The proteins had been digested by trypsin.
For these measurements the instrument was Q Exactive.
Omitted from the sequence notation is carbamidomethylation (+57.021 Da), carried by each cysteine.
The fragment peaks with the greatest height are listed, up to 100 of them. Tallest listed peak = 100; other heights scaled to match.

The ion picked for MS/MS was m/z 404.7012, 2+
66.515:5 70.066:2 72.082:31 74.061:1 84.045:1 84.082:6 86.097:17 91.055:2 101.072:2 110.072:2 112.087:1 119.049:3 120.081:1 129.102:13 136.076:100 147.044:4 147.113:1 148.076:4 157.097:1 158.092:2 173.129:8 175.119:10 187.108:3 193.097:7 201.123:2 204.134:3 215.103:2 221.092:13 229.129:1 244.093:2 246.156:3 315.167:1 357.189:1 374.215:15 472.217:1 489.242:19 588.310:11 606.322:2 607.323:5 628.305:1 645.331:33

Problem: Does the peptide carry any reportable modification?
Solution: Negative.

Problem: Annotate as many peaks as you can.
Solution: [(136.08, "Y immonium"), (645.33, "y(6)+"), (72.08, "V immonium"), (489.24, "y(4)+"), (374.22, "y(3)+"), (221.09, "b(2)+"), (129.10, "internal GV-CO"), (588.31, "y(5)+"), (175.12, "y(1)+"), (193.10, "a(2)+"), (187.11, "internal VD-CO"), (246.16, "y(2)+"), (158.09, "y(1)-NH3+"), (101.07, "Q immonium"), (244.09, "internal DQ"), (215.10, "internal VD"), (357.19, "y(3)-NH3+"), (628.31, "y(6)-NH3+"), (229.13, "y(2)-NH3+"), (84.05, "Q-NH3 immonium"), (112.09, "R-NH3 immonium"), (472.22, "y(4)-NH3+"), (157.10, "internal GV")]

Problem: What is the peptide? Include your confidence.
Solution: YGVDQAR [confident]

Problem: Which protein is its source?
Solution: Xaa-Pro aminopeptidase (pepP, Q1DAR8), residues 177 to 183.

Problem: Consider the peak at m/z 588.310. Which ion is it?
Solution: The identity of the m/z 588.310 peak is y(5)+: the last 5 residues (VDQAR), charge 1+.

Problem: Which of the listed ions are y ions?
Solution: y1, y2, y3, y4, y5 and y6.